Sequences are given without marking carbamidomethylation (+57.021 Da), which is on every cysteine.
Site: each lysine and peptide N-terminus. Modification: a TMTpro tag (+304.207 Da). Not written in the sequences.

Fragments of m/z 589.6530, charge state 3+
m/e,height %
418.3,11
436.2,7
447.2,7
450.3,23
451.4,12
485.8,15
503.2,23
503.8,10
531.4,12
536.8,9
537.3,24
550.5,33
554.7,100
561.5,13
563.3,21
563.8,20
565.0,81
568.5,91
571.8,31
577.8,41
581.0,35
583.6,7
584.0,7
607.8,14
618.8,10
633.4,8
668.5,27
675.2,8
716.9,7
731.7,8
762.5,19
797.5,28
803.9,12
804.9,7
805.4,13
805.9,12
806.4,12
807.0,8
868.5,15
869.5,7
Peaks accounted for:
418.3 y(4)
531.4 y(5) +L
668.5 y(6) +H
797.5 y(7) +E
868.5 y(8) +A
503.2 y(9)++ +H
633.4 b(3) +SLQ
762.5 b(4) +E
450.3 b(5)++ +H
485.8 b(6)++ +A
550.5 b(7)++ +E
618.8 b(8)++ +H
716.9 b(10)-H2O++
584.0 parent-H2O+++
869.5 y(8) isotope
Rank 1: SLQEHAEHLTAAR
Confidence: 0.99
Mods: only the fixed ones; Theoretical neutral mass: 1765.9396 Da; Precursor error: -1.4 ppm; Explained intensity: 29%; From protein: Carbamoyl phosphate synthase large chain (carB, A0A291Q485); Residues: 1089-1101; Organism: Streptomyces formicae; Precursor neutral mass: 1765.937 Da

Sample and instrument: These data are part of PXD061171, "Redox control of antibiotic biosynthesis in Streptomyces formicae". The origin of the sample is Streptomyces formicae. Experimental condition: material: whole-cell biomass; medium: SFM agar; time: 5 days growth. enzyme=trypsin. The peptide ions were fragmented by CID; the mass spectrometer was Orbitrap Eclipse. Fragment masses are of low resolution, good to about 0.5 m/z.